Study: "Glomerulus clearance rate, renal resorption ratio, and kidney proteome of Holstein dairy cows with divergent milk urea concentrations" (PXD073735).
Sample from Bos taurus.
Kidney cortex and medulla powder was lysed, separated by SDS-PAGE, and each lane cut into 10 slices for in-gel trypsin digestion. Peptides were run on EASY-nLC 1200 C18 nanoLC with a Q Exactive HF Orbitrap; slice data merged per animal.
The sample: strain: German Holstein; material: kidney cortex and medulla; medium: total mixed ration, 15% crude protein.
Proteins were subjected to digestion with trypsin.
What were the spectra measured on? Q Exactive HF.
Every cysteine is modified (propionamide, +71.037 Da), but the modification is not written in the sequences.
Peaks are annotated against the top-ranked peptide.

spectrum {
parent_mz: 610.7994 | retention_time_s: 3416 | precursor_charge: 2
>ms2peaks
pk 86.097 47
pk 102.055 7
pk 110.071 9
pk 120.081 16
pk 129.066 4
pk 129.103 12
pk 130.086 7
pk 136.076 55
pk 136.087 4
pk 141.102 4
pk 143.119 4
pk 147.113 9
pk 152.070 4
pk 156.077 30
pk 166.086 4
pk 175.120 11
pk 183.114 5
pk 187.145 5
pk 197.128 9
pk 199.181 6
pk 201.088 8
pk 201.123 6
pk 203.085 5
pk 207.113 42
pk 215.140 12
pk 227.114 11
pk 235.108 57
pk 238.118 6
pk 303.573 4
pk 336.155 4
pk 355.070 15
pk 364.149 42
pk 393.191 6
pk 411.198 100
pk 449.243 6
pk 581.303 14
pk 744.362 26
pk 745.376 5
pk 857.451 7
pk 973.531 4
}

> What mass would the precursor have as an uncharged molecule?
Result 1219.584 Da; calc: (m/z − 1.00728) × 2.

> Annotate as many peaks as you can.
y1 (156.077), y2 (227.114), y4 (411.198), y6 (581.303), y7 (744.362), y8 (857.451), b2 (235.108), b3 (364.149), y4-H2O (393.191), a2 (207.113), a3 (336.155), internal-AE (201.088), imm. L/I (86.097), imm. E (102.055), imm. H (110.071), imm. Y (136.076)

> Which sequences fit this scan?
YAEIYGIPSAH
Confidence in the match: confident, 99%
Also possible: none in contention

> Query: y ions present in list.
y1, y2, y4, y6, y7 and y8.

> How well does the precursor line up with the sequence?
Calculated m/z 610.8009 implies an error of -2.5 ppm.

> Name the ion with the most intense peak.
Ion y4 is the peak at m/z 411.198: the last 4 residues (PSAH), charge 1+.